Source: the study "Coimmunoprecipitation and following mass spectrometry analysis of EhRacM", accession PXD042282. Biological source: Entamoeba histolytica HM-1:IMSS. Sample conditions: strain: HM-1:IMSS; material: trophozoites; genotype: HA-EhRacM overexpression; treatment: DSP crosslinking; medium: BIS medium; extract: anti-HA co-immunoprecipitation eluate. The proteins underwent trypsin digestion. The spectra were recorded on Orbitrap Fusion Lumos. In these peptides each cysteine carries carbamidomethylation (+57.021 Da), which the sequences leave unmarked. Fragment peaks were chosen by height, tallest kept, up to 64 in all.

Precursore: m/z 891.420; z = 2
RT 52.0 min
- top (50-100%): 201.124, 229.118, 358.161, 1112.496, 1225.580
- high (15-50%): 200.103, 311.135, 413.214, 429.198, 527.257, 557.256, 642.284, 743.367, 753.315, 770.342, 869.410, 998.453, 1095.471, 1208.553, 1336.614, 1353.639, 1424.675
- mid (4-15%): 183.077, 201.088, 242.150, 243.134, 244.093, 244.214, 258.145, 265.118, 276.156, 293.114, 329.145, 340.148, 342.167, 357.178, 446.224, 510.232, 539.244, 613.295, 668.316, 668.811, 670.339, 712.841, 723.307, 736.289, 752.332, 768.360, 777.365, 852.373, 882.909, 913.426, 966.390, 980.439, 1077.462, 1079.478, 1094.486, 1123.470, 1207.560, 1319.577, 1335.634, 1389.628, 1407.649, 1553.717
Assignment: DLEAQLNEVQDNHEK
ID confidence: very high, 99%
Mods: none; Elemental formula: C73H116N22O30; Calculated mass: 1780.8228 Da; Share of listed intensity explained: 91%; Cleavages seen: 12 of 14; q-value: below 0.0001; Source protein: Myosin heavy chain (EHI_110180, C4LU72); Location: 1304-1318
Assignments: [(183.077, "EA-18 internal"), (200.103, "AQ internal"), (201.088, "EA internal"), (201.124, "a2"), (229.118, "b2"), (242.150, "QL internal"), (243.134, "LE internal"), (244.093, "NE internal"), (258.145, "y2-18"), (276.156, "y2"), (311.135, "EAQ-18 internal"), (329.145, "EAQ internal"), (340.148, "b3-18"), (357.178, "LNE internal"), (358.161, "b3"), (413.214, "y3"), (429.198, "b4"), (510.232, "y4-17"), (527.257, "y4"), (539.244, "b5-18"), (557.256, "b5"), (613.295, "y10(2+)"), (642.284, "y5"), (668.316, "y11-18(2+)"), (668.811, "y11-17(2+)"), (670.339, "b6"), (712.841, "y12(2+)"), (752.332, "y6-18"), (753.315, "y6-17"), (768.360, "y13-18(2+)"), (770.342, "y6"), (777.365, "y13(2+)"), (869.410, "y7"), (882.909, "p-17(2+)"), (913.426, "b8"), (980.439, "y8-18"), (998.453, "y8"), (1094.486, "y9-18"), (1095.471, "y9-17"), (1112.496, "y9"), (1207.560, "y10-18"), (1208.553, "y10-17"), (1225.580, "y10"), (1335.634, "y11-18"), (1336.614, "y11-17"), (1353.639, "y11"), (1407.649, "y12-17"), (1424.675, "y12"), (1553.717, "y13")]